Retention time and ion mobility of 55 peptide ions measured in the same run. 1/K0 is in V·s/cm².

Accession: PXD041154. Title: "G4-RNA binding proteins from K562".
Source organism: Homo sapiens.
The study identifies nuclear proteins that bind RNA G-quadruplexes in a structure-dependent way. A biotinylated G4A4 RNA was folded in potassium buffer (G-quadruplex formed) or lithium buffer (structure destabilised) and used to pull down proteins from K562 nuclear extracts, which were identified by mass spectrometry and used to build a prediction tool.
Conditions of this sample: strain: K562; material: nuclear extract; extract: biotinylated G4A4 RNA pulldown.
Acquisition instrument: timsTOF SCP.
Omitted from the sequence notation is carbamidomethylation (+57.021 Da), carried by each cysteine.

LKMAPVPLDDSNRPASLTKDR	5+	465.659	18.7	0.830
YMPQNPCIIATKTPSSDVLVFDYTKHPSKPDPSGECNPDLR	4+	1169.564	27.3	1.188
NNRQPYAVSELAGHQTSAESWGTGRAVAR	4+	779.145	20.6	1.008
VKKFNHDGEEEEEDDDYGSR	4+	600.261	10.1	0.812
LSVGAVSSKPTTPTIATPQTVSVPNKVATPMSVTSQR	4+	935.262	25.5	1.159
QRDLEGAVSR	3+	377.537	10.9	0.728
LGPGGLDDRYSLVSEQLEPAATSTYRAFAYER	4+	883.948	36.1	1.072
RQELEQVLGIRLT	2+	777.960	31.8	1.016
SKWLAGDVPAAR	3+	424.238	19.1	0.766
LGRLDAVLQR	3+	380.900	20.8	0.697
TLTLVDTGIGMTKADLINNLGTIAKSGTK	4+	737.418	39.8	0.981
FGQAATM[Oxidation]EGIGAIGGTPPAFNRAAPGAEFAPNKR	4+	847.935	27.1	1.078
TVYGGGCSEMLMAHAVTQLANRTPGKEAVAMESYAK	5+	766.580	32.9	0.979
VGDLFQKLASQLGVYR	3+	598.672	42.1	0.854
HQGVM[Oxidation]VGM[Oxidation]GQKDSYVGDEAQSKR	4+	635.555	11.1	0.902
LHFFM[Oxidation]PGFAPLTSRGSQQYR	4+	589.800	28.7	0.893
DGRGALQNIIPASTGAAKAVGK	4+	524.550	23.6	0.844
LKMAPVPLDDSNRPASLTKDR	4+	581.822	18.7	0.888
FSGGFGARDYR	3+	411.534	16.8	0.737
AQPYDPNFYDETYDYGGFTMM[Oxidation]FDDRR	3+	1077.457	39.9	1.020
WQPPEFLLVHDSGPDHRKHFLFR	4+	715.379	30.3	0.944
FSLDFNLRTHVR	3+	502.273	26.9	0.763
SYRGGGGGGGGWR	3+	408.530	10.5	0.707
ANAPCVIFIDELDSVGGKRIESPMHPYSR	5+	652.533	36.2	0.905
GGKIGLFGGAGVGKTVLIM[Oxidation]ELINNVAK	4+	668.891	41.4	0.947
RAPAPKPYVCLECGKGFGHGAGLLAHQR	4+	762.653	19.3	1.013
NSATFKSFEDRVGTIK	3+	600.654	23.0	0.849
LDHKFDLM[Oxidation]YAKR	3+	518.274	15.8	0.808
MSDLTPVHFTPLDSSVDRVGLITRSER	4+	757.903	30.6	0.995
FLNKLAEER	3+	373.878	16.3	0.739
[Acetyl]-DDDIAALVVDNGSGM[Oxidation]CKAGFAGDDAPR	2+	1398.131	35.2	1.356
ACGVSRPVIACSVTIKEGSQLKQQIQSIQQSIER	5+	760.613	33.3	1.006
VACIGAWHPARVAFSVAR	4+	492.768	25.8	0.834
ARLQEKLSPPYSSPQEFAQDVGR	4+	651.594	25.5	0.925
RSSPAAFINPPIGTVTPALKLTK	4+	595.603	29.5	0.924
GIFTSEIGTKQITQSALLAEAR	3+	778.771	32.5	1.050
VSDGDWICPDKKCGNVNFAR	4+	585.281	21.6	0.847
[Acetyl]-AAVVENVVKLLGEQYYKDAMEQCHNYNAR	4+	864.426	42.8	0.977
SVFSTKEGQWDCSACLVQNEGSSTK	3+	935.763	25.3	1.098
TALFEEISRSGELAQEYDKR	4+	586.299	30.7	0.863
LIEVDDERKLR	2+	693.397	15.2	1.007
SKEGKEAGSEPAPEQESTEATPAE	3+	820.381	11.6	0.910
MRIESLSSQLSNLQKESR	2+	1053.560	26.3	1.194
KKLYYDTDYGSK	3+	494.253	13.0	0.798
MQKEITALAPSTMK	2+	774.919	19.4	1.036
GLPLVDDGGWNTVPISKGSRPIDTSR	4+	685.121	29.2	0.940
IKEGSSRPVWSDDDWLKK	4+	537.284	22.4	0.821
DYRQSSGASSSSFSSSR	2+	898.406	12.4	1.031
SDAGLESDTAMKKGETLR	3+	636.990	15.6	0.894
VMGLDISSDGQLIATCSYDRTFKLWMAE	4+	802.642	30.3	0.867
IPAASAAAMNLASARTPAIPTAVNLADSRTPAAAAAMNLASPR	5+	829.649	35.1	1.103
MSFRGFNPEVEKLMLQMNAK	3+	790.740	35.4	1.022
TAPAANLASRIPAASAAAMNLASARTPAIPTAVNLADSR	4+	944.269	36.3	1.166
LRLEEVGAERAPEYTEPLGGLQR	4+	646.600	26.0	0.926
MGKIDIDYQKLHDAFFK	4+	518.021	31.7	0.810